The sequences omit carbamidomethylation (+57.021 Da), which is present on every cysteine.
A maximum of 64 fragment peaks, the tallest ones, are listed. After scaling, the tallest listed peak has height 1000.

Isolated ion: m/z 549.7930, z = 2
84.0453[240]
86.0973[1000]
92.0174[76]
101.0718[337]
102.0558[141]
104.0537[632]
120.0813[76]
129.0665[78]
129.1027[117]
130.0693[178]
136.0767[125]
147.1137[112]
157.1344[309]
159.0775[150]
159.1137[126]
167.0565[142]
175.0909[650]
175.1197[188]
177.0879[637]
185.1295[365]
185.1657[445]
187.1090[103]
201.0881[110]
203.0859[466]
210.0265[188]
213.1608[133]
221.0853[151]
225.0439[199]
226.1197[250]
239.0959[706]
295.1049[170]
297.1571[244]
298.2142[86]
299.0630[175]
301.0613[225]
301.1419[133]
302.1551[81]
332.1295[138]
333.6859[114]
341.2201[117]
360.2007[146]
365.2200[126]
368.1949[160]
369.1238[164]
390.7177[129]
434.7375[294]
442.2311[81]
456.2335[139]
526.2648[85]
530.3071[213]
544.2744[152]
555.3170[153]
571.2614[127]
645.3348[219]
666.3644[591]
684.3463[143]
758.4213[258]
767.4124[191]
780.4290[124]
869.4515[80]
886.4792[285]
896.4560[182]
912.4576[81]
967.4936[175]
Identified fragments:
| m/z | ion |
|---|---|
| 177.09 | y2 |
| 544.27 | y6 |
| 185.13 | b2 |
| 298.21 | b3 |
| 555.32 | b6 |
| 780.43 | b8 |
| 159.08 | y2-H2O |
| 526.26 | y6-H2O |
| 896.46 | y10-H2O |
| 157.13 | a2 |
| 226.12 | int(GAP) |
| 297.16 | int(APQ) |
| 368.19 | int(APQA) |
| 84.05 | immonium E-H2O |
| 86.10 | immonium L/I |
| 101.07 | immonium Q |
| 102.06 | immonium E |
Sequences that fit:
  ALLEGAPQAASA (90%)
Chemical formula: C47H79N13O17 | Calculated monoisotopic mass: 1097.5717 Da | Share of listed intensity explained: 32% | Bonds covered: 5 of 11 | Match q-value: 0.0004 | Order taken from the database: A1-L2, E4-A6, P7-Q8, S11-A12
Apparently also in the isolation window: LVQLDGLGQR/2 at m/z 549.82, with y1 175.12, b2 213.16, b3 341.22, y3 360.20, y5 530.31, y6 645.33, y7 758.42, y8 886.48

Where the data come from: Digest: trypsin. MS instrument: Q Exactive.